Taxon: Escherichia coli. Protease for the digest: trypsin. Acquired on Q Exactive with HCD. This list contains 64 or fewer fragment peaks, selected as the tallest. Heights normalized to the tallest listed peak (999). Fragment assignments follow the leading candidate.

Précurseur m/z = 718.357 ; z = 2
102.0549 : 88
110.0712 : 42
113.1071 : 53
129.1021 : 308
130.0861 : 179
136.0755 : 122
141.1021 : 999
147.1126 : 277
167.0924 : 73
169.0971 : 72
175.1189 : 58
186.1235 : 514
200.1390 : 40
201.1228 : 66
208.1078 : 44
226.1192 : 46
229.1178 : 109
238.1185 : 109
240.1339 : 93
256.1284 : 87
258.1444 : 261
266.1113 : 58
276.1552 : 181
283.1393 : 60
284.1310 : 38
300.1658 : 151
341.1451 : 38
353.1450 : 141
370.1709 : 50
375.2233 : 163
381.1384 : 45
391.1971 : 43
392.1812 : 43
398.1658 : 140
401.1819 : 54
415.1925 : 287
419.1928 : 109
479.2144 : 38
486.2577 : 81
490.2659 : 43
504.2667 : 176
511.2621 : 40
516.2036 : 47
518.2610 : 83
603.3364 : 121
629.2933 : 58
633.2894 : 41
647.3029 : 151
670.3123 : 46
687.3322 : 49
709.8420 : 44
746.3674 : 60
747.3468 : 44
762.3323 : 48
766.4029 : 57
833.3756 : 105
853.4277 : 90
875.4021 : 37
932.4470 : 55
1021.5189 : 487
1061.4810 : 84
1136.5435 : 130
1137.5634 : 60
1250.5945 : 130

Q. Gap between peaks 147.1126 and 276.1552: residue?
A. Gap: 129.0426 | Match: glutamate (E) | Residue mass: 129.0426

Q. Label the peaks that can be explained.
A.
147.1126	y1 +K
276.1552	y2 +E
375.2233	y3 +V
504.2667	y4 +E
603.3364	y5 +V
766.4029	y6 +Y
853.4277	y7 +S
1021.5189	y9 +PA
511.2621	y9++
1136.5435	y10 +D
1250.5945	y11 +N
186.1235	b1 +[+57.0215]-K
300.1658	b2 +N
415.1925	b3 +D
670.3123	b6 +PAS
833.3756	b7 +Y
932.4470	b8 +V
1061.4810	b9 +E
129.1021	y1-H2O
130.0861	y1-NH3
258.1444	y2-H2O
486.2577	y4-H2O
283.1393	b2-NH3
398.1658	b3-NH3
709.8420	parent-NH3++
141.1021	int. PA-CO
169.0971	int. PA
201.1228	int. VE-CO
229.1178	int. VE
238.1185	int. PAS-H2O
256.1284	int. PAS
392.1812	int. YVE
419.1928	int. PASY
479.2144	int. SYVE
518.2610	int. PASYV
647.3029	int. PASYVE
102.0549	E immonium
136.0755	Y immonium

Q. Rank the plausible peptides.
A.
1. [+57.0215]-KNDPASYVEVEK (0.85)
2. K[+57.0215]NDPASYVEVEK (0.05)

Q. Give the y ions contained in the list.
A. y1, y2, y3, y4, y5, y6, y7, y9, y10 and y11.

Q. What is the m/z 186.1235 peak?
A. Peak m/z 186.1235 -> b1: the first residue (K), charge 1+.

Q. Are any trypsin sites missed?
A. Yes: after K1 (1 in all).